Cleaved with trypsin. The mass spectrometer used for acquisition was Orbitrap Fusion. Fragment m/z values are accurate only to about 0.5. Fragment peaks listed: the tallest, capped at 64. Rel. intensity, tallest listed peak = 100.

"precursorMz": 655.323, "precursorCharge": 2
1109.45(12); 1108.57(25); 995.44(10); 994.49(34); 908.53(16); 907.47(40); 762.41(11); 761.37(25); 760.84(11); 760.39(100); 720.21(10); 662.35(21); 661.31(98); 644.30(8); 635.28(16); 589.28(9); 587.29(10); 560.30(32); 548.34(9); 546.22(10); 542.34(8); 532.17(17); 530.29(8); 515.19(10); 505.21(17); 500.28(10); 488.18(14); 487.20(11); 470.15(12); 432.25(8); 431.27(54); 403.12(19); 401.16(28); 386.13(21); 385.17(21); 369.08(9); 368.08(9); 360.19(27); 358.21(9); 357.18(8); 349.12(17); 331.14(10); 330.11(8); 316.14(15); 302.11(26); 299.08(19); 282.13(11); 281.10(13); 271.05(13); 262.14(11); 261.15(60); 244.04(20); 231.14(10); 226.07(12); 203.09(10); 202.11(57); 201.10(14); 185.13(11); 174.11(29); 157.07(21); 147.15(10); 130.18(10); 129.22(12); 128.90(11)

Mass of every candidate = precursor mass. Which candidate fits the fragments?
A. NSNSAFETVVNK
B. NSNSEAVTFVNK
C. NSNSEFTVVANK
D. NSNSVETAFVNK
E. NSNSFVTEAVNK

E; NSNSFVTEAVNK. Looking at matched b and y ions, we get 10 for A, 10 for B, 11 for C, 9 for D and 14 for E.

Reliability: near certain
Ion assignments:
| m/z | ion |
|---|---|
| 147.15 | y1 |
| 261.15 | y2 |
| 360.19 | y3 |
| 431.27 | y4 |
| 560.30 | y5 |
| 661.31 | y6 |
| 331.14 | y6++ |
| 760.39 | y7 |
| 907.47 | y8 |
| 994.49 | y9 |
| 1108.57 | y10 |
| 202.11 | b2 |
| 316.14 | b3 |
| 403.12 | b4 |
| 644.30 | y6-NH3 |
| 185.13 | b2-NH3 |
| 299.08 | b3-NH3 |
| 385.17 | b4-H2O |
| 386.13 | b4-NH3 |
| 532.17 | b5-H2O |
| 174.11 | a2 |
| 432.25 | y4 iso1 |
| 662.35 | y6 iso1 |
| 908.53 | y8 iso1 |
| 995.44 | y9 iso1 |
| 1109.45 | y10 iso1 |